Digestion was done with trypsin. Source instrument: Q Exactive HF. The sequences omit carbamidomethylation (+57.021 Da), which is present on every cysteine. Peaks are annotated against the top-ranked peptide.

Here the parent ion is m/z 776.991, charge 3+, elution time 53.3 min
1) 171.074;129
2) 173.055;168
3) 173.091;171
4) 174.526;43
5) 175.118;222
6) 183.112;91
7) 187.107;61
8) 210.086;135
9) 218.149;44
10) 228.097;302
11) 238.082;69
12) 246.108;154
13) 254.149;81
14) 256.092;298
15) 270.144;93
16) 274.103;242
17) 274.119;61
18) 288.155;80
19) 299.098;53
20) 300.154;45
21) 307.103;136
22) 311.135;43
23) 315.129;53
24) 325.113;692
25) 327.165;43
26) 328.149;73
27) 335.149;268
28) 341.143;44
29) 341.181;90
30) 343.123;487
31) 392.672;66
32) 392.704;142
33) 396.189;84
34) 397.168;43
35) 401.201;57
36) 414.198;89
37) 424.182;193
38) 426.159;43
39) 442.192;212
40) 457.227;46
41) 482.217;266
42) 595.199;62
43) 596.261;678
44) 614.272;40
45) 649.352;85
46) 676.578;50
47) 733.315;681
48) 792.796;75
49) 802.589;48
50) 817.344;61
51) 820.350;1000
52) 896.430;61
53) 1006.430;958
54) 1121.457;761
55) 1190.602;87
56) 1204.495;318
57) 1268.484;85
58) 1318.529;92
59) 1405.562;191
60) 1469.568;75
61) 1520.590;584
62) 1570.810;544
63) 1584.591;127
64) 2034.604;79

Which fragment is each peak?
y1 +R = 175.12; y2 +C = 335.15; y3 +F = 482.22; y4 +N = 596.26; y5 +H = 733.32; y6 +S = 820.35; y7 +W = 1006.43; y8 +D = 1121.46; y9 +M(ox) = 1268.48; y11 +SN = 1469.57; y12 +D = 1584.59; y12^2+ = 792.80; b2 +DG = 173.06; b3 +T = 274.10; y9-CH4SO = 1204.50; y10-CH4SO = 1318.53; y11-CH4SO = 1405.56; y12-CH4SO = 1520.59; b3-H2O = 256.09; b4-H2O = 343.12; b5-H2O = 442.19; b7-H2O = 614.27; a3 = 246.11; internal TA = 173.09; internal SV = 187.11; internal TSV-H2O = 270.14; internal WS = 274.12; internal TSV = 288.16; internal AID = 300.15; internal TAID = 401.20

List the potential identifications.
DGTSVTAIDSNM(ox)DWSHNFCR - secure

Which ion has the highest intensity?
m/z 820.350 represents y6, namely the last 6 residues (SHNFCR), charge 1+.

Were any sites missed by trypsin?
No, none.

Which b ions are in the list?
b2 and b3.

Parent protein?
Citrate synthase (A0A3Q0KVH9), residues 224 to 243.